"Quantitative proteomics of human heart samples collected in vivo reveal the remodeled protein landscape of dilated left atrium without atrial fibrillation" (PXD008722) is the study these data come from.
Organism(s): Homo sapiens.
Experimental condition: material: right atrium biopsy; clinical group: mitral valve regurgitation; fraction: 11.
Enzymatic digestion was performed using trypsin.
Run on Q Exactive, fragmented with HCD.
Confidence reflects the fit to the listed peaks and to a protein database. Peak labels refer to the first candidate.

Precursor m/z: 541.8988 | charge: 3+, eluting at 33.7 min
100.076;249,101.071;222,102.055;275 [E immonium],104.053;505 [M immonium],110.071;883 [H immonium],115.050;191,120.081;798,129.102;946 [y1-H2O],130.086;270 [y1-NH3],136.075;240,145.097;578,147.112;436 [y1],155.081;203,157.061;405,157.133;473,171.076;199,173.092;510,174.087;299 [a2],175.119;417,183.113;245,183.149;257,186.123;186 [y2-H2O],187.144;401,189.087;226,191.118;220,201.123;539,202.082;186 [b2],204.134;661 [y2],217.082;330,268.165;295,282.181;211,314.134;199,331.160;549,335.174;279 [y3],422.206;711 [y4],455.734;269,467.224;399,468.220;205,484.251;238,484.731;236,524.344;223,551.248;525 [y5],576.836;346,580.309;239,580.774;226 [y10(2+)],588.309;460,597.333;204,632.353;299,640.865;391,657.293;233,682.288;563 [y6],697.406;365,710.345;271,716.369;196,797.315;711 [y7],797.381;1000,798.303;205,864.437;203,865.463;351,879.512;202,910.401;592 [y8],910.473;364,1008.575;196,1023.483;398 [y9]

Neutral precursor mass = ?
1622.675 Da, found by subtracting 1.00728 from the m/z and multiplying the difference by 3.

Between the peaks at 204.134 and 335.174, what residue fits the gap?
The residue matching the gap of 131.040 is methionine (M), residue mass 131.040.

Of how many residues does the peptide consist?
Number of residues: 14.

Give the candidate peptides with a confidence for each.
#1 NSDM[Oxidation]HLLDMESMGK [99%]

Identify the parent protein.
Rab GTPase-activating protein 1-like (RABGAP1L, Q5R372), residues 343 to 356.

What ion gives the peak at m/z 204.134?
The ion y2 gives the peak at m/z 204.134; it corresponds to the last 2 residues (GK), charge 1+.

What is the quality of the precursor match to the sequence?
With a calculated m/z of 541.8986, the error comes to +0.4 ppm.